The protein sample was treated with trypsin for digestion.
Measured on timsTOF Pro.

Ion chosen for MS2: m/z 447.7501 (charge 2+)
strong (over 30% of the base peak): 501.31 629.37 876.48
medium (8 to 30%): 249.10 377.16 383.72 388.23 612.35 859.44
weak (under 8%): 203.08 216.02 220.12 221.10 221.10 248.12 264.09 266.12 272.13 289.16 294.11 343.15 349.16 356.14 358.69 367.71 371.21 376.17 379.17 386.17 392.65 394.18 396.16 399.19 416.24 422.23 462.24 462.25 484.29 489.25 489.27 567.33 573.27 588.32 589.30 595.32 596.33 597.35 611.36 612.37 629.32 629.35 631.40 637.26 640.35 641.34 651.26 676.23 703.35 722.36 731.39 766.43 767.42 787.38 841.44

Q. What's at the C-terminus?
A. Arginine (R).

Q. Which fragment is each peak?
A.
| m/z | ion |
|---|---|
| 289.16 | y2 +NR |
| 388.23 | y3 +V |
| 501.31 | y4 +L |
| 629.37 | y5 +Q |
| 766.43 | y6 +H |
| 383.72 | y6^2 |
| 266.12 | b2 +QH |
| 394.18 | b3 +Q |
| 272.13 | y2-NH3 |
| 484.29 | y4-NH3 |
| 612.35 | y5-NH3 |
| 248.12 | b2-H2O |
| 249.10 | b2-NH3 |
| 376.17 | b3-H2O |
| 377.16 | b3-NH3 |
| 588.32 | b5-H2O |
| 589.30 | b5-NH3 |
| 703.35 | b6-NH3 |

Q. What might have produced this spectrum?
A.
  QHQLVNR [99%]

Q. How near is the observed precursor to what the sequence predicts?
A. By calculation the m/z is 447.7489, which means an error of +2.8 ppm.

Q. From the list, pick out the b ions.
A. b2 and b3.

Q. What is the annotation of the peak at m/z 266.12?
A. The peak at m/z 266.12 is assigned to b2, which represents the first 2 residues (QH), charge 1+.